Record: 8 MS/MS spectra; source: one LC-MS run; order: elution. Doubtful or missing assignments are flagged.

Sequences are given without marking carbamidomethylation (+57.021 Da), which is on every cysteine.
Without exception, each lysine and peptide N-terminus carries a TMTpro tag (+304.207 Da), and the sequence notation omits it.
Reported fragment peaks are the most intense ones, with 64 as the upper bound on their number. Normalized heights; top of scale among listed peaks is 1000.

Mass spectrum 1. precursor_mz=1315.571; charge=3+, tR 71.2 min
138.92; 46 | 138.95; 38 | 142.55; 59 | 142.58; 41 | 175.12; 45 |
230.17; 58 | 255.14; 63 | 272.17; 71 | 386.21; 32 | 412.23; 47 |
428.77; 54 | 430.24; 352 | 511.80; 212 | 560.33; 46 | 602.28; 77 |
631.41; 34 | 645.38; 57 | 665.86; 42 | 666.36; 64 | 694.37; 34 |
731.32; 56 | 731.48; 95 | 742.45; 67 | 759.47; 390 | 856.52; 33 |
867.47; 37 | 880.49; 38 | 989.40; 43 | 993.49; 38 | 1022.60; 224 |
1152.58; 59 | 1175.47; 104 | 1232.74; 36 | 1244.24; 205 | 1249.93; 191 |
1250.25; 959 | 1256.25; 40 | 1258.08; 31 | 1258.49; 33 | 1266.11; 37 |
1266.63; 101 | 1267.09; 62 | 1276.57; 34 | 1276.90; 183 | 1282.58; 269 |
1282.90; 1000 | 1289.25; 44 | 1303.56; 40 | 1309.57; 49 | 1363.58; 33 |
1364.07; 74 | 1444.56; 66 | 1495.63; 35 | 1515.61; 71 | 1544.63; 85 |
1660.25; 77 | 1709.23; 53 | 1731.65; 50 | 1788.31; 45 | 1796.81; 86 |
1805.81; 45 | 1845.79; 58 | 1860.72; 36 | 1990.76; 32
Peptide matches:
* GRLQPPS[Phospho]PLGPEGSVEESEAEAS[Phospho]GEEEEGDGTPR isolated at M+1 (prob. 99%)
Fragment assignments:
y1 175.12
y2 272.17
y4 430.24
y6 602.28
y7 731.32
y9 989.40
y11 1175.47
b3 631.41
b4 759.47
b5 856.52
b5^2 428.77
b9^2 665.86
b10^2 694.37
b16^2 993.49
y2-NH3 255.14
y4-H2O 412.23
y14-H3PO4 1444.56
y15-H3PO4 1515.61
y18-H3PO4 1860.72
y25-H3PO4^2 1258.49
y27-H3PO4^2 1363.58
b4-NH3 742.45
b7-H3PO4 1022.60
b7-H3PO4^2 511.80
b8-H3PO4^2 560.33
b10-H3PO4^2 645.38
b20-H3PO4^2 1152.58
a4 731.48
b9^2 13C 666.36
y27-H3PO4^2 13C 1364.07

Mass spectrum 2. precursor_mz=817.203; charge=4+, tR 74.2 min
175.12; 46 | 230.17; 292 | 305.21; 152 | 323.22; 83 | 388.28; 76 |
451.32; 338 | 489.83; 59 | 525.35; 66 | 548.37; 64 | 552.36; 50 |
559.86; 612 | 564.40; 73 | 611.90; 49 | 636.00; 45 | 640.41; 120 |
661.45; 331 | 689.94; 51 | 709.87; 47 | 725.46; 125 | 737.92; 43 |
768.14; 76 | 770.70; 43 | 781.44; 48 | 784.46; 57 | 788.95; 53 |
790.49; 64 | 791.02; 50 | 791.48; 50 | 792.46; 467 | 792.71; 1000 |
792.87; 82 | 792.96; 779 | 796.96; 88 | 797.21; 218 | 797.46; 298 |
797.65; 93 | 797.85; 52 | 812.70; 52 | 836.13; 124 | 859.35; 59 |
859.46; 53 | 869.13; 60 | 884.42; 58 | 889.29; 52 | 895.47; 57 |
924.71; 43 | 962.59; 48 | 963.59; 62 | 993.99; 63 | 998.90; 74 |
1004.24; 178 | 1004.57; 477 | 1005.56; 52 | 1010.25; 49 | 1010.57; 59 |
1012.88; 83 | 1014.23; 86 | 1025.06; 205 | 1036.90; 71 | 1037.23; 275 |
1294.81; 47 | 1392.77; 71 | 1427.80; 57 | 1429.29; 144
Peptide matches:
* KAGLAS[Phospho]PEEEDAVGKEPLK isolated at M+1 (prob. 99%)
Fragment assignments:
y1 451.32
y2 564.40
y3 661.45
y4 790.49
y5^2 611.90
y6^2 640.41
y7^2 689.94
y8^2 725.46
y13^2 1025.06
b4^2 489.83
b5^2 525.35
b6-H3PO4^2 559.86
b11-H3PO4^2 859.46
prec-H3PO4^4 792.46
prec-NH3^4 812.70
intact tag 305.21
prec-H3PO4^4 13C 792.71
prec-H3PO4^4 13C2 792.96

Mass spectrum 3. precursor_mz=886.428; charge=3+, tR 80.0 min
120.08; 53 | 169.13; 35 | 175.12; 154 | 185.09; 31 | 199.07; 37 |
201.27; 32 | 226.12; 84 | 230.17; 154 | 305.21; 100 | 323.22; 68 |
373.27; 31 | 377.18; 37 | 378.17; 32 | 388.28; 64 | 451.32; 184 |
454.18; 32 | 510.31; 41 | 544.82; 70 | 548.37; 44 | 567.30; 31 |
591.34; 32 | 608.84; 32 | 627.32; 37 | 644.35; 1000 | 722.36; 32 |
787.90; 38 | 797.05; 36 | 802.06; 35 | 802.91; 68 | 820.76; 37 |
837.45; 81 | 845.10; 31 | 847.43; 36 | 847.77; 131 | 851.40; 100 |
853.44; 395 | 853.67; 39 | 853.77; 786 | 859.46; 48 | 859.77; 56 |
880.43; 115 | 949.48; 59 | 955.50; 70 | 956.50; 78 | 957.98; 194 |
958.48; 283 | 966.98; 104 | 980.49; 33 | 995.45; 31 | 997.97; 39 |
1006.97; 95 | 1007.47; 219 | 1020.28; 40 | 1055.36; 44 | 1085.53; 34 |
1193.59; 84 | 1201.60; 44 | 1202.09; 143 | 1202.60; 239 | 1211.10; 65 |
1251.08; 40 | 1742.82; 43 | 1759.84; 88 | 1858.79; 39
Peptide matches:
* TGLSIRSS[Phospho]QEEEPVDPQLMR isolated at M+1 (prob. 75%)
* TGLSIRS[Phospho]SQEEEPVDPQLMR isolated at M+1 (prob. 5%)
* TGLS[Phospho]IRSSQEEEPVDPQLMR isolated at M+1 (prob. 5%)
Fragment assignments for the first candidate:
y1 175.12
y5 644.35
y8 955.50
b7^2 510.31
b10^2 722.36
b12^2 851.40
b15^2 1006.97
y5-NH3 627.32
b8-H3PO4^2 544.82
b9-H3PO4^2 608.84
b15-H3PO4^2 957.98
b15-H2O^2 997.97
a3 548.37
prec-H3PO4^3 853.44
prec-NH3^3 880.43
intact tag 305.21
prec-H3PO4^3 13C 853.77
y8 13C 956.50
b15-H3PO4^2 13C 958.48
b15^2 13C 1007.47

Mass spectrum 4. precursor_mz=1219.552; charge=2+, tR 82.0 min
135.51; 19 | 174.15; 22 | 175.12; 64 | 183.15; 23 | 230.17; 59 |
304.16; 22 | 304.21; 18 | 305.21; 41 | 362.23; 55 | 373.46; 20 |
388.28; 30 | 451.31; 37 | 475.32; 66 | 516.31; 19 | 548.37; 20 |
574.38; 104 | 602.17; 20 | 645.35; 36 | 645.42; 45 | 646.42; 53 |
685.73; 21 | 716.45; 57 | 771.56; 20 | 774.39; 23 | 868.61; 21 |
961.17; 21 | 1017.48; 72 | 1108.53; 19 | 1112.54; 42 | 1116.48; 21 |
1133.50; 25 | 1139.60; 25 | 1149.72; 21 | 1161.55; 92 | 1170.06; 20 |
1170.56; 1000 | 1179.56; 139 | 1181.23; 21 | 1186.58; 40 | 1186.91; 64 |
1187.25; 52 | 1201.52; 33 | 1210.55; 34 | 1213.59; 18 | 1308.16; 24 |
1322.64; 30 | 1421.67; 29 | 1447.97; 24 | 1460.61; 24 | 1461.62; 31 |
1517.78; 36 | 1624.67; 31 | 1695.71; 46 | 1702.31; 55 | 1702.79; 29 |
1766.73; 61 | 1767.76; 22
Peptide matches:
* GLVAAYSGDS[Phospho]DNEEELVER isolated at M+1 (prob. 70%)
* GLVAAYS[Phospho]GDSDNEEELVER isolated at M+1 (prob. 30%)
Fragment assignments for the first candidate:
y1 175.12
y2 304.16
y4 516.31
y5 645.35
y6 774.39
y8 1017.48
b1 362.23
b2 475.32
b3 574.38
b4 645.42
b5 716.45
y10-H3PO4 1201.52
b11-H3PO4 1322.64
prec-H3PO4^2 1170.06
intact tag 305.21
b4 13C 646.42
prec-H3PO4^2 13C 1170.56

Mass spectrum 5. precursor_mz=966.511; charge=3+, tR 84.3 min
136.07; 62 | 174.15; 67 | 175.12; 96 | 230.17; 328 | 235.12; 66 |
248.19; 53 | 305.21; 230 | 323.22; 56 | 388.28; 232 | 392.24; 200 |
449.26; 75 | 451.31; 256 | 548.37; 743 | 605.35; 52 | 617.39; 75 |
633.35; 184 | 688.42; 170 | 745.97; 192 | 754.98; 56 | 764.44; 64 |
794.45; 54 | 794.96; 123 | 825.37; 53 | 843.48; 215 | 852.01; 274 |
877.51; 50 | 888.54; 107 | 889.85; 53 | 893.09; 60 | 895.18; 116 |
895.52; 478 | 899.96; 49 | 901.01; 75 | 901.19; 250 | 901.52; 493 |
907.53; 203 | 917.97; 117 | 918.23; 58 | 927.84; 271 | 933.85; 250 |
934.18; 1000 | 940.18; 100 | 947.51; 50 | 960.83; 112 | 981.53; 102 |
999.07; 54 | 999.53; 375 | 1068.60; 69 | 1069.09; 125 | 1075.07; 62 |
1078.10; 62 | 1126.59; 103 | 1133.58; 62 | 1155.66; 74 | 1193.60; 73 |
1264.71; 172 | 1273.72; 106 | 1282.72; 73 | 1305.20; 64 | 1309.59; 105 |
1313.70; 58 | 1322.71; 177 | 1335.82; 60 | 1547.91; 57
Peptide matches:
* SGPSPLSS[Phospho]PNGKLTVAS[Phospho]PK isolated at M+1 (prob. 60%)
* SGPSPLS[Phospho]SPN[Deamidated]GKLT[Phospho]VASPK (prob. 20%)
* SGPSPLS[Phospho]SPNGKLTVAS[Phospho]PK isolated at M+1 (prob. 15%)
Fragment assignments for the first candidate:
y1 451.31
y2 548.37
y9^2 794.96
b1 392.24
b2 449.26
b4 633.35
b6 843.48
y3-H3PO4 617.39
y4-H3PO4 688.42
y6-H3PO4 888.54
y9-H3PO4^2 745.97
b8-H3PO4 999.53
a4 605.35
intact tag 305.21

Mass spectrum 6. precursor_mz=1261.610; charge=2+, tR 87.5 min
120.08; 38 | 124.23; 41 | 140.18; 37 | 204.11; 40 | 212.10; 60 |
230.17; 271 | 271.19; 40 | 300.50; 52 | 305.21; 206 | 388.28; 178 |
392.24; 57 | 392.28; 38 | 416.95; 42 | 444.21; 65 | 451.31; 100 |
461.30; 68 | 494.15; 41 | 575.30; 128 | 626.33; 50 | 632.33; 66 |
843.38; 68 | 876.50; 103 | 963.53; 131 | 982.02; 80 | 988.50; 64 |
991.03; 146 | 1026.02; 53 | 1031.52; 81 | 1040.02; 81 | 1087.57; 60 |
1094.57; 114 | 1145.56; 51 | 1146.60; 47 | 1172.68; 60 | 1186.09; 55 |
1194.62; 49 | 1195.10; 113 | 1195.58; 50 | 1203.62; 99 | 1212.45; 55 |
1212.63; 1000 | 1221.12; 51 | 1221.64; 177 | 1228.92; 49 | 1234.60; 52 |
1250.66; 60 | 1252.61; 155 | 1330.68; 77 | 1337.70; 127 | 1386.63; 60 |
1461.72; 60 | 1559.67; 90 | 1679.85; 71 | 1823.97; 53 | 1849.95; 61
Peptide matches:
* SNS[Phospho]GLGGEVSGVMSKPNVD (prob. 95%)
Fragment assignments:
y4 444.21
y5 876.50
y6 963.53
y7 1094.57
y9 1250.66
y10 1337.70
y14 1679.85
y16 1849.95
b1 392.24
b5 843.38
b13 1559.67
b15^2 1040.02
b17^2 1145.56
b18^2 1195.10
b3-H3PO4 575.30
b4-H3PO4 632.33
b8-H3PO4 988.50
b9-H3PO4 1087.57
b12-H3PO4 1330.68
b13-H3PO4 1461.72
b15-H3PO4^2 991.03
b15-NH3^2 1031.52
b18-H2O^2 1186.09
prec-H3PO4^2 1212.63
prec-H2O^2 1252.61
int. PN 212.10
intact tag 305.21

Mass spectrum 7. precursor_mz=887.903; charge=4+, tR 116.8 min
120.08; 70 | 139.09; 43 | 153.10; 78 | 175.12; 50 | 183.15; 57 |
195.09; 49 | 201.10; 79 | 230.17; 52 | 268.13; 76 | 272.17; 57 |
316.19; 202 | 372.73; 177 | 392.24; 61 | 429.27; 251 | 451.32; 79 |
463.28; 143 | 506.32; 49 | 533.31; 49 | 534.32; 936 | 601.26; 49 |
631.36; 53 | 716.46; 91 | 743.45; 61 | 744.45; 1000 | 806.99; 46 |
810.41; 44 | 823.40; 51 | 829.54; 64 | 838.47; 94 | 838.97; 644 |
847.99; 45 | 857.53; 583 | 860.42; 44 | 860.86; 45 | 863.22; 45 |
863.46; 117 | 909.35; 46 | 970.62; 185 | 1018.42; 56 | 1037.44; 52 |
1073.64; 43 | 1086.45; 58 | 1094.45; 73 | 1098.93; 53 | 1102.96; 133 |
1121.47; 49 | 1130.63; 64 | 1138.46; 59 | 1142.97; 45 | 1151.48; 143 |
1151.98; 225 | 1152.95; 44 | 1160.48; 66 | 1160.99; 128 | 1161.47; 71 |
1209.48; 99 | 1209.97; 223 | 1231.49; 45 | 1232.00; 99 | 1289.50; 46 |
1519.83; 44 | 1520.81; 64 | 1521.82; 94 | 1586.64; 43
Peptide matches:
* SAAPLIICPMSGIDGFSGHVGNHGHSMETS[Phospho]P isolated at M+1 (prob. 45%)
* SAAPLIICPMSGIDGFSGHVGNHGHS[Phospho]METSP isolated at M+1 (prob. 15%)
* SAAPLIICPMSGIDGFS[Phospho]GHVGNHGHSMETSP isolated at M+1 (prob. 10%)
* SAAPLIICPMSGIDGFSGHVGNHGHSMET[Phospho]SP isolated at M+1 (prob. 10%)
Fragment assignments for the first candidate:
y17^2 909.35
y23^2 1209.48
y24^2 1289.50
b1 392.24
b2 463.28
b3 534.32
b4 631.36
b5 744.45
b6 857.53
b7 970.62
y23-H3PO4^2 1160.48
a3 506.32
a5 716.46
a6 829.54
int. GH 195.09
int. PMSGID 601.26
immonium F 120.08
y23-H3PO4^2 13C 1160.99
y23^2 13C 1209.97

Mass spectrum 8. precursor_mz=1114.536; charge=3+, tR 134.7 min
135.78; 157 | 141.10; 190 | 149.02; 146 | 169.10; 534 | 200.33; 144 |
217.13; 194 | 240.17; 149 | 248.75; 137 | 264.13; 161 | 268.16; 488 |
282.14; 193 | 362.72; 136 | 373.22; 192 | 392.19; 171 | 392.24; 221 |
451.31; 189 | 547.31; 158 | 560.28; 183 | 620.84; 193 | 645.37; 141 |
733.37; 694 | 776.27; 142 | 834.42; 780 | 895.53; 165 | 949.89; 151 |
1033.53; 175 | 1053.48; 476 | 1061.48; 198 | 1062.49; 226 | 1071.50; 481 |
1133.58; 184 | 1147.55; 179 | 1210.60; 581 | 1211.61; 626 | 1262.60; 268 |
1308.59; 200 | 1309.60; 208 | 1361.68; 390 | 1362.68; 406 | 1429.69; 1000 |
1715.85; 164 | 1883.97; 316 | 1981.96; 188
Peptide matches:
* NQGETPTTEVPAPFFLPASLSANNT[Phospho]PTR (prob. 55%)
* NQGETPTTEVPAPFFLPASLS[Phospho]ANNTPTR (prob. 25%)
* NQGETPTTEVPAPFFLPAS[Phospho]LSANNTPTR (prob. 10%)
Fragment assignments for the first candidate:
y3 373.22
y9 1053.48
y12 1308.59
y15 1715.85
b2 547.31
b4 733.37
b5 834.42
b8 1133.58
b9 1262.60
b10 1361.68
y12-H3PO4 1210.60
int. VPA 268.16
int. PFF 392.19
int. PAPFF 560.28
y12-H3PO4 13C 1211.61
b10 13C 1362.68

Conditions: Organisms in this study: Homo sapiens and Bos taurus. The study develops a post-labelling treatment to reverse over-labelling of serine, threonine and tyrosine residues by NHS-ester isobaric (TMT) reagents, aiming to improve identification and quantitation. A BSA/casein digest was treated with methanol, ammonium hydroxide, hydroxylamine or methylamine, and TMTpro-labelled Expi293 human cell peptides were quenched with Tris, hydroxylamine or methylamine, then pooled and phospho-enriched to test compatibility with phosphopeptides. Conditions of this sample: strain: Expi293; material: cell line tryptic peptides; treatment: pooled quench conditions; extract: phosphopeptide enriched (Zr IMAC); pooled channels: Tris, hydroxylamine, methylamine quench. Digestion was done with trypsin. Fragment spectra were generated by HCD and measured on Orbitrap Ascend.